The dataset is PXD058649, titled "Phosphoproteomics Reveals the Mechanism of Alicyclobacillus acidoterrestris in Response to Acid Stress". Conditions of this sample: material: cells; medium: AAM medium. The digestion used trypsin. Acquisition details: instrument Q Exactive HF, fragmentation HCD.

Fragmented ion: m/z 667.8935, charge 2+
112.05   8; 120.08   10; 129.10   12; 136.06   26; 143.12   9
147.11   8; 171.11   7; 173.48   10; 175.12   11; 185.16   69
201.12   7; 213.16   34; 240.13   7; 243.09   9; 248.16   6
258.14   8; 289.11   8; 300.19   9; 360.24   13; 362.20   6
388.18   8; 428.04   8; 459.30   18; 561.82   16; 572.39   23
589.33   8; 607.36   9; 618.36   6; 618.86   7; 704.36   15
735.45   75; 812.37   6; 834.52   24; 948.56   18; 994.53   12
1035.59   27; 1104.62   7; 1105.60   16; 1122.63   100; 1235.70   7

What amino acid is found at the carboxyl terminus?
K, that is, lysine.

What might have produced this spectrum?
VLSSNVYIVGRK (prob. 99%)

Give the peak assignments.
147.11 [y1], 360.24 [y3], 459.30 [y4], 572.39 [y5], 735.45 [y6], 834.52 [y7], 948.56 [y8], 1035.59 [y9], 1122.63 [y10], 561.82 [y10²⁺], 1235.70 [y11], 618.36 [y11²⁺], 213.16 [b2], 300.19 [b3], 129.10 [y1-H2O], 1104.62 [y10-H2O], 1105.60 [y10-NH3], 185.16 [a2], 201.12 [internal LS], 289.11 [internal SSN], 388.18 [internal SSNV], 618.86 [y11²⁺ iso1]